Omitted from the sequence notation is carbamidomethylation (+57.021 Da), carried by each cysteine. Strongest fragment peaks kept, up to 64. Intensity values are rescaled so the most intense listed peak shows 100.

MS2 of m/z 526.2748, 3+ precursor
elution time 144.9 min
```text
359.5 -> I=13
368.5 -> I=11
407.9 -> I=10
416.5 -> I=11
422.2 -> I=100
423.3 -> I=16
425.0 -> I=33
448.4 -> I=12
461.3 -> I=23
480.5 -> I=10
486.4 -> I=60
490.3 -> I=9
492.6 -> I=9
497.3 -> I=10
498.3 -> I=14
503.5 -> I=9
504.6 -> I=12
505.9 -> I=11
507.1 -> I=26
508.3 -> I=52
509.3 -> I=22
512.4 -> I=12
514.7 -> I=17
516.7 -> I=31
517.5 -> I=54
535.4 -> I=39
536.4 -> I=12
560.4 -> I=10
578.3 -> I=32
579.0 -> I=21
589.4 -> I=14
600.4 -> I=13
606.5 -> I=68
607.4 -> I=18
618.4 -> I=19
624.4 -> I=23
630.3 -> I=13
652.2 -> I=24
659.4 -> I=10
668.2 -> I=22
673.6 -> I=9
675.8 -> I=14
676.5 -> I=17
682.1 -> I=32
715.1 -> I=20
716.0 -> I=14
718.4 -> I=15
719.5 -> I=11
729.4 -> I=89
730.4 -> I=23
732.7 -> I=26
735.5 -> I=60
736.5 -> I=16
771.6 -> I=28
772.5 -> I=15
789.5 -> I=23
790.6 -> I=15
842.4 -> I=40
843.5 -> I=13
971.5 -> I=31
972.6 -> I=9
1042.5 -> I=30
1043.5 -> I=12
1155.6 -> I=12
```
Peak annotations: 422.2: y3, 535.4: y4, 606.5: y5, 735.5: y6, 368.5: y6^2+, 425.0: y7^2+, 618.4: y10^2+, 675.8: y11^2+, 732.7: y12^2+, 600.4: b5, 729.4: b6, 842.4: b7, 971.5: b8, 486.4: b8^2+, 1042.5: b9, 1155.6: b10, 578.3: b10^2+, 652.2: b11^2+, 589.4: y5-17, 718.4: y6-17, 423.3: y3 13C, 536.4: y4 13C, 607.4: y5 13C, 730.4: b6 13C, 736.5: y6 13C, 843.5: b7 13C, 972.6: b8 13C, 1043.5: b9 13C
Ranking:
  LLDEEEIEALFQK	almost certain, 99%
PTMs: none
Chemical formula: C71H113N15O25
Monoisotopic mass: 1575.8032 Da
Precursor mass error: -0.4 ppm
Matched intensity: 57%
Backbone bonds with an ion: 10 of 12
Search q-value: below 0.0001
Observed mass: 1575.803 Da
Order taken from the database: Q12-K13

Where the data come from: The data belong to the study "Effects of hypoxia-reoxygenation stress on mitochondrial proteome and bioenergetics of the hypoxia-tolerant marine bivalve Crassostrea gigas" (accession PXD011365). The sample was obtained from Magallana gigas. Recorded for this sample: material: gill mitochondria; extract: phosphoprotein-enriched mitochondrial proteins. The proteins had been digested by trypsin. The technique used to fragment the peptides was CID. Fragment masses are of low resolution, good to about 0.5 m/z.